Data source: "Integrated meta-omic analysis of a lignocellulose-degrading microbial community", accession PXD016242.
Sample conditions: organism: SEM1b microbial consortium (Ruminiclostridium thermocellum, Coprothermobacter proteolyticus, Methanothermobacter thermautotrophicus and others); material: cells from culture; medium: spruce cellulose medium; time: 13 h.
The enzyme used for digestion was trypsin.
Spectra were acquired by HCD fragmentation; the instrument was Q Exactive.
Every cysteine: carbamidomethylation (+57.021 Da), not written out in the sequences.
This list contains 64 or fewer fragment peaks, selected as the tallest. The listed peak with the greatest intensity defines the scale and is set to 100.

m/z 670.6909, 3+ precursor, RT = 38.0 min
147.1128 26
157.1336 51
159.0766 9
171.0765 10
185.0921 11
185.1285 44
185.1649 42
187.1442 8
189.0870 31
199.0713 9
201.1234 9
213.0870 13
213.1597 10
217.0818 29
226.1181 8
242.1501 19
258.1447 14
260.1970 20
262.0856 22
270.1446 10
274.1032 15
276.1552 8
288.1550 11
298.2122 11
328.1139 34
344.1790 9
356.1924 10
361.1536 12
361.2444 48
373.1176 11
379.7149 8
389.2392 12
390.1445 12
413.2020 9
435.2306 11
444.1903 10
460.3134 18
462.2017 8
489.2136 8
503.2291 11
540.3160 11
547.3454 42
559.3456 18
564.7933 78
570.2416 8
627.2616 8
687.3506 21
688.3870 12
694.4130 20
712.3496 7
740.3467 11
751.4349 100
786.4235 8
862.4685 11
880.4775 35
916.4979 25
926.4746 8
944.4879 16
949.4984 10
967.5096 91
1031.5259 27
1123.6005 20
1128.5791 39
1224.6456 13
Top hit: ALIQNM(+15.99)VTGVSEGFSVTLK
Confidence in the match: 99%
Elemental formula: C88H148N22O29S
Error: +0.3 ppm
Backbone bonds with an ion: 16 of 18
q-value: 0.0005
From protein: Large ribosomal subunit protein uL6 (rplF, B5Y973)
Residues: 70-88
Organism: Coprothermobacter proteolyticus
Observed mass: 2009.051 Da
Ion assignments: {"147.1128": "y1", "157.1336": "a2", "159.0766": "int(TG)", "185.1285": "b2", "189.0870": "int(SE-CO)", "199.0713": "int(SE-H2O)", "201.1234": "int(VT)", "217.0818": "int(SE)", "242.1501": "int(IQ)", "258.1447": "int(VTG)", "260.1970": "y2", "262.0856": "int(NM(+15.99))", "270.1446": "int(SVT-H2O)", "274.1032": "int(SEG)", "288.1550": "int(SVT)", "298.2122": "b3", "356.1924": "int(IQN)", "361.1536": "int(NM(+15.99)V)", "361.2444": "y3", "390.1445": "int(QNM(+15.99))", "460.3134": "y4", "462.2017": "int(NM(+15.99)VT)", "489.2136": "int(QNM(+15.99)V)", "503.2291": "int(IQNM(+15.99))", "540.3160": "b5", "547.3454": "y5", "687.3506": "b6", "694.4130": "y6", "751.4349": "y7", "786.4235": "b7", "862.4685": "y8-H2O", "880.4775": "y8", "916.4979": "a9", "926.4746": "b9-H2O", "944.4879": "b9", "949.4984": "y9-H2O", "967.5096": "y9", "1123.6005": "y11", "1224.6456": "y12"}